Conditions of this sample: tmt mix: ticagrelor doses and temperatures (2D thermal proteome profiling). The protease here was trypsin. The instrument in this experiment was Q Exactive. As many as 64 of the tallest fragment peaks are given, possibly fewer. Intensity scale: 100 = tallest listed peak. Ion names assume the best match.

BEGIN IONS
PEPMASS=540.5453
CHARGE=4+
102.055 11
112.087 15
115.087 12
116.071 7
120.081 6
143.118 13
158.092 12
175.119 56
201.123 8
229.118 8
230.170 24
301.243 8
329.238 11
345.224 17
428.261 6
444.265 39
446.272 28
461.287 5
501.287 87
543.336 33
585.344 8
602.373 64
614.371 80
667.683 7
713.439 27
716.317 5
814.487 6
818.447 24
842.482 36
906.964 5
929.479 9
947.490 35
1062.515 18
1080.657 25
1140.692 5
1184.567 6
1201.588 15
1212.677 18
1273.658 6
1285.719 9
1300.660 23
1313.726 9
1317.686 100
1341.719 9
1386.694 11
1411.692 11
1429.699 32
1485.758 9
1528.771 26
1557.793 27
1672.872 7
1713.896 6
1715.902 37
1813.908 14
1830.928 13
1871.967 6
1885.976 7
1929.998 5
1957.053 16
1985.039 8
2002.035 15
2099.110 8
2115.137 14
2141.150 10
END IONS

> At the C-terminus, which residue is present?
R = arginine.

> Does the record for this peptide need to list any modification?
Yes, report a TMT 6/10/11-plex tag on the N-terminus.

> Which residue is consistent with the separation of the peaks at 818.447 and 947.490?
The gap is 129.043, which matches glutamate (E), residue mass 129.043.

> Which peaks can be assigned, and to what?
immonium E = 102.055; immonium R-NH3 = 112.087; y1-NH3 = 158.092; y1 = 175.119; internal VE-CO = 201.123; internal VE = 229.118; intact tag = 230.170; a1 = 301.243; b1 = 329.238; y3 = 345.224; y4-H2O = 428.261; b2 = 444.265; y4 = 446.272; b3 = 501.287; y5-NH3 = 585.344; y5 = 602.373; b4 = 614.371; b5 = 713.439; a6 = 814.487; y7 = 818.447; b6 = 842.482; y16-H2O++ = 906.964; y8-H2O = 929.479; y8 = 947.490; y9 = 1062.515; y10-NH3 = 1201.588; b9 = 1212.677; y11-NH3 = 1300.660; a10 = 1313.726; y11 = 1317.686; b10 = 1341.719; y12-NH3 = 1429.699; y13-NH3 = 1528.771; b12 = 1557.793; b13 = 1713.896; y15 = 1715.902; y16-NH3 = 1813.908; y16 = 1830.928; b15 = 1871.967; a16 = 1957.053; b16 = 1985.039

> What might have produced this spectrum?
(tmt)-VDGIVEVRDETDRTGLR (confidence 99%)

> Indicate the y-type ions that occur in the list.
y1, y3, y4, y5, y7, y8, y9, y11, y15 and y16.

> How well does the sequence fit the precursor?
The expected m/z is 540.5459, making the error -1.1 ppm.